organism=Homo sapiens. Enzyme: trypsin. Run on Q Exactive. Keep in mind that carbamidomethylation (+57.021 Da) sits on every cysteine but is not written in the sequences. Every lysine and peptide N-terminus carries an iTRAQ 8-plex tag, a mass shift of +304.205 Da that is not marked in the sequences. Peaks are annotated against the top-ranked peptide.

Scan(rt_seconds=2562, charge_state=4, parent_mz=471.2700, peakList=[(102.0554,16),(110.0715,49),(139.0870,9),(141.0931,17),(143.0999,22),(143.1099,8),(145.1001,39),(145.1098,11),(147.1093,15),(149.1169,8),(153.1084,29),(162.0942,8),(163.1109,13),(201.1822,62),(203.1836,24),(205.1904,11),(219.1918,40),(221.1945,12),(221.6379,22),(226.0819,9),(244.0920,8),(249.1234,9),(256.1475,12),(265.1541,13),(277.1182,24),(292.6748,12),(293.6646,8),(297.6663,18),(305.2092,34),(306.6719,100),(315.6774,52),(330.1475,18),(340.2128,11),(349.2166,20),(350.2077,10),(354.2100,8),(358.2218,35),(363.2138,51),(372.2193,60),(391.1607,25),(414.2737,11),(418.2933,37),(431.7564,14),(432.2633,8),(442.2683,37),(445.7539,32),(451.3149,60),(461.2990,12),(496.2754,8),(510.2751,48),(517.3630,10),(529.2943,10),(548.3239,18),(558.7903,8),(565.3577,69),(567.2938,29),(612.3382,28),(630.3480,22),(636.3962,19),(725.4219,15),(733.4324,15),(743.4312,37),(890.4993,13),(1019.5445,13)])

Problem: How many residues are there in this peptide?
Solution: Number of residues: 11.

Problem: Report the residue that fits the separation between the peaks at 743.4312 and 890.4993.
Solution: Taking the difference yields 147.0681, in agreement with phenylalanine (F), residue mass 147.0684.

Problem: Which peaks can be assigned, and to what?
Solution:
451.3149 → y1
565.3577 → y2
636.3962 → y3
432.2633 → y5 2+
442.2683 → b1
221.6379 → b1 2+
265.1541 → b2 2+
630.3480 → b3
315.6774 → b3 2+
743.4312 → b4
372.2193 → b4 2+
890.4993 → b5
445.7539 → b5 2+
1019.5445 → b6
510.2751 → b6 2+
567.2938 → b7 2+
256.1475 → b2-H2O 2+
612.3382 → b3-H2O
306.6719 → b3-H2O 2+
725.4219 → b4-H2O
363.2138 → b4-H2O 2+
414.2737 → a1
226.0819 → internal EN-H2O
244.0920 → internal EN
249.1234 → internal FE-CO
277.1182 → internal FE
391.1607 → internal FEN
102.0554 → imm(E)
110.0715 → imm(H)
305.2092 → cleaved tag

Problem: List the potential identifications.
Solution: HSTIFENLANK
Probability: 99%